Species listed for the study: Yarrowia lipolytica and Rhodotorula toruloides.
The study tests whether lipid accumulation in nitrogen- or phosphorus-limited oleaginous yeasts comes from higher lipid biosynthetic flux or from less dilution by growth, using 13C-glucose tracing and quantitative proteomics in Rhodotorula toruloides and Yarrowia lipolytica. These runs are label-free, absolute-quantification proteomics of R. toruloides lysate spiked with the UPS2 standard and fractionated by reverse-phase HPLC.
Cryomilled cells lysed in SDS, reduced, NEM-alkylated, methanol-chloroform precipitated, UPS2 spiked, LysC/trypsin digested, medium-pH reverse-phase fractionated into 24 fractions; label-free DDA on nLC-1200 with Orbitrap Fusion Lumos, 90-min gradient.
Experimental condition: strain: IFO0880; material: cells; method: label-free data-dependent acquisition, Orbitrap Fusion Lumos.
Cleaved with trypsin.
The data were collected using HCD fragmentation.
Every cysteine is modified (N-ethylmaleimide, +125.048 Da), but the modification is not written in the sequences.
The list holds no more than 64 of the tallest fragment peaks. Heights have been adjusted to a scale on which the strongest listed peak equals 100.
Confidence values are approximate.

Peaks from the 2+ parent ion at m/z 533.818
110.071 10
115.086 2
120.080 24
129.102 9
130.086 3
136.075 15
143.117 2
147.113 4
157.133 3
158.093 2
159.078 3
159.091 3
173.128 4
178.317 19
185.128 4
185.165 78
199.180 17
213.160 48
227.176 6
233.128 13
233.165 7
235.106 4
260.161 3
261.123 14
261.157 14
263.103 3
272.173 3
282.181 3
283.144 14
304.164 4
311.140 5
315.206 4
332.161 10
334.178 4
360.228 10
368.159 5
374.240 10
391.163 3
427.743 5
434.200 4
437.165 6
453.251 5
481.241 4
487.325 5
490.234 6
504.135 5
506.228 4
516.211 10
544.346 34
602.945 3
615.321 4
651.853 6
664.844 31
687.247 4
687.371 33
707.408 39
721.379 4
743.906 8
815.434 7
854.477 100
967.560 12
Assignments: {"imm(F)": 120.08, "y1-H2O": 129.10, "y1-NH3": 130.09, "imm(Y)": 136.08, "y1": 147.11, "a2": 185.17, "int(IL-CO)": 199.18, "b2": 213.16, "int(IL)": 227.18, "y2": 261.16, "int(FY-CO)": 283.14, "int(FY)": 311.14, "int(YGI)": 334.18, "b3": 360.23, "int(FYG)": 368.16, "y3": 374.24, "y7²⁺": 427.74, "int(LFYG)": 481.24, "y4": 487.33, "y5": 544.35, "y6": 707.41, "y7": 854.48, "y8": 967.56}
Match: VLFYGILNK
ID confidence: probable
Alternative assignments: VLFYGLINK (unlikely)
The I/L forms fit the peaks equally well.
PTMs: none | Chemical formula: C53H83N11O12 | Bond coverage: 8 of 8 | Observed mass: 1065.621 Da